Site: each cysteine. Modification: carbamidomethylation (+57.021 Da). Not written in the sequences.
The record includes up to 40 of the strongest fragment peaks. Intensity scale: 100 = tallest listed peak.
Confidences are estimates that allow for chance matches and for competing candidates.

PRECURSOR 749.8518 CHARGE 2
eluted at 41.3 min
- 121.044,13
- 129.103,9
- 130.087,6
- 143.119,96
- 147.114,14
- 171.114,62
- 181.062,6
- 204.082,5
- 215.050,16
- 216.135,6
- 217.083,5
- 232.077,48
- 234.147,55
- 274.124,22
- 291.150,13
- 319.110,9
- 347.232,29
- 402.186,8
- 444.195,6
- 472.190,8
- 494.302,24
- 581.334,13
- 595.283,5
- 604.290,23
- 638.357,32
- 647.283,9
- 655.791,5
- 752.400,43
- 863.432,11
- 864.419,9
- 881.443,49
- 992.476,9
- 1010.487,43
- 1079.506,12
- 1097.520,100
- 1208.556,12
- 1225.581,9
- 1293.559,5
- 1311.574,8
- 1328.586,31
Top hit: ICQSEENGSFLSK - 99%
Mods: only the fixed ones | Molecular formula: C62H99N17O24S | Theoretical neutral mass: 1497.6770 Da | Precursor mass error: +8.1 ppm | Share of listed intensity explained: 62% | Bond coverage: 11 of 12
Ions assigned: 129.10 = y1-H2O, 130.09 = y1-NH3, 147.11 = y1, 216.14 = y2-H2O, 217.08 = internal SE, 234.15 = y2, 274.12 = b2, 347.23 = y3, 402.19 = b3, 472.19 = b4-NH3, 494.30 = y4, 581.33 = y5, 604.29 = y11-H2O++, 638.36 = y6, 752.40 = y7, 863.43 = y8-H2O, 864.42 = y8-NH3, 881.44 = y8, 992.48 = y9-H2O, 1010.49 = y9, 1079.51 = y10-H2O, 1097.52 = y10, 1208.56 = y11-NH3, 1225.58 = y11

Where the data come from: The specimen is from Homo sapiens. The data were collected using HCD fragmentation.